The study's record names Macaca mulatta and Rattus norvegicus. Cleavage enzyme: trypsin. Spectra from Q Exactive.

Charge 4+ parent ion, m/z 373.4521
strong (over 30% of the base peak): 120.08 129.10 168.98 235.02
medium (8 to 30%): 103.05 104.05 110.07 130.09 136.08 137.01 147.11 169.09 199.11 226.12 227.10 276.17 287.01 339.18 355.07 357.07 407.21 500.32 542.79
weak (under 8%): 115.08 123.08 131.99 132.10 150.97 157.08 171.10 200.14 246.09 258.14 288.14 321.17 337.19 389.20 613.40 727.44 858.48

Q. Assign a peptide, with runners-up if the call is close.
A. FKMPEMNIKPQK - near certain

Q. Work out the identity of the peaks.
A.
m/z 104.05: imm. M
m/z 120.08: imm. F
m/z 129.10: y1-H2O
m/z 130.09: y1-NH3
m/z 147.11: y1
m/z 258.14: y2-NH3
m/z 276.17: b2
m/z 389.20: b3-H2O
m/z 407.21: b3
m/z 500.32: y4
m/z 542.79: y9^2+
m/z 613.40: y5
m/z 727.44: y6
m/z 858.48: y7

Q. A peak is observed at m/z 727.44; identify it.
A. m/z 727.44 = y6; the last 6 residues (NIKPQK), charge 1+.

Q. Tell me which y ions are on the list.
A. y1, y4, y5, y6, y7 and y9.